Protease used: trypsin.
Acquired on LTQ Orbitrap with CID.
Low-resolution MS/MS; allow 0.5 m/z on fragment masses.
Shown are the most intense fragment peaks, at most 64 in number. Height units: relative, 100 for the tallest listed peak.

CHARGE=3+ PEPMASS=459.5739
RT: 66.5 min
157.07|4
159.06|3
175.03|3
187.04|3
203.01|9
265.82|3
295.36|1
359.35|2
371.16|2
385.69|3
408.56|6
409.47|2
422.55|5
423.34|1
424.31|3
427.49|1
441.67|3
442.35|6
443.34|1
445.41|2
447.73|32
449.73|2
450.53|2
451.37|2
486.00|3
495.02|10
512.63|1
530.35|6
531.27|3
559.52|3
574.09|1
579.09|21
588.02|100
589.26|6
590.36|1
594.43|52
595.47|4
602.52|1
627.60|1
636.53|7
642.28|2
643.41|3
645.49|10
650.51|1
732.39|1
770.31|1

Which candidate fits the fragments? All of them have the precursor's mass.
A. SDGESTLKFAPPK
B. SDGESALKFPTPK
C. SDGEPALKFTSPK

B.

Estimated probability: 99%
Fragment annotation:
175.03 → a2
203.01 → b2
371.16 → b4-H2O
424.31 → y4-H2O
495.02 → y9^2+
559.52 → y10^2+
579.09 → y11-H2O^2+ or y11-NH3^2+
588.02 → y11^2+
645.49 → y12^2+